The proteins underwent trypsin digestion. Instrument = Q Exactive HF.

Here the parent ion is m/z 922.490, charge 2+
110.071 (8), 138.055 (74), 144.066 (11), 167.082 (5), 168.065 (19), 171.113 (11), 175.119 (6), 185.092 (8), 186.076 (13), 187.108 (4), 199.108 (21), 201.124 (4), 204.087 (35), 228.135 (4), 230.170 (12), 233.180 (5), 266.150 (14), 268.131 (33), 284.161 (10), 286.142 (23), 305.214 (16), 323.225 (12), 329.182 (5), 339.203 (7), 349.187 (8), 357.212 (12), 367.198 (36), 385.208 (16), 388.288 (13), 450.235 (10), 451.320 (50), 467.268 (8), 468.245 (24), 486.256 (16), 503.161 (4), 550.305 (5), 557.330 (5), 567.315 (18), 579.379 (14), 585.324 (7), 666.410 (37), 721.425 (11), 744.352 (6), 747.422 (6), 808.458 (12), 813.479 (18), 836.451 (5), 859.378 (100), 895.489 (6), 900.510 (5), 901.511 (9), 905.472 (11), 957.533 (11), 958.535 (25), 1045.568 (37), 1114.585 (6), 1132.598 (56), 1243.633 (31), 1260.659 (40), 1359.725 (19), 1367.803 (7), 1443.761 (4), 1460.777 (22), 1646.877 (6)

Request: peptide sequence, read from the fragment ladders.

The precursor has m/z 922.490 and charge 2+, which gives a neutral mass of 1842.965 Da.

Here is the y series, read from the C-terminus and starting from water plus a proton (19.018):
y1 451.320: +432.302 = K(+304.21)
y2 579.379: +128.059 = Q
y3 666.410: +87.031 = S
y4 813.479: +147.069 = F
y5 900.510: +87.031 = S
y6 957.533: +57.023 = G
Going from the last y ion to the whole peptide (MH+): 886.44 = an unassigned stretch

b series | from N-terminus | start H+ (1.007):
b2 199.108: +198.101 = a gap consistent with P + T
b3 286.142: +87.034 = S
b4 385.208: +99.066 = V
b5 486.256: +101.048 = T
b6 585.324: +99.068 = V

Given the precursor mass, the b ion at 585.324 and the y ion at 957.533 break bonds that are 302.12 apart: an unassigned stretch

Combined: (198.101 Da)SVTV(302.12 Da)GSFSQK(tmtpro). These steps give only the mass of each gap.

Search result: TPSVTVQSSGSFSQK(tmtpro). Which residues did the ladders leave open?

198.101 = TP (calculated 198.100)
302.12 = QSS (calculated 302.123)
Total: 1842.965 Da calculated, 1842.965 Da from the precursor.

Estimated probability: 99%
Assigned peaks: 451.320: y1, 666.410: y3, 367.198: b4-H2O, 268.131: b3-H2O, 468.245: b5-H2O, 286.142: b3, 199.108: b2, 567.315: b6-H2O, 813.479: y4, 385.208: b4, 486.256: b5, 305.214: tag ion, 579.379: y2, 266.150: PSV-H2O internal, 357.212: a4, 171.113: a2, 957.533: y6, 284.161: PSV internal, 585.324: b6, 900.510: y5, 557.330: a6, 329.182: TVQ internal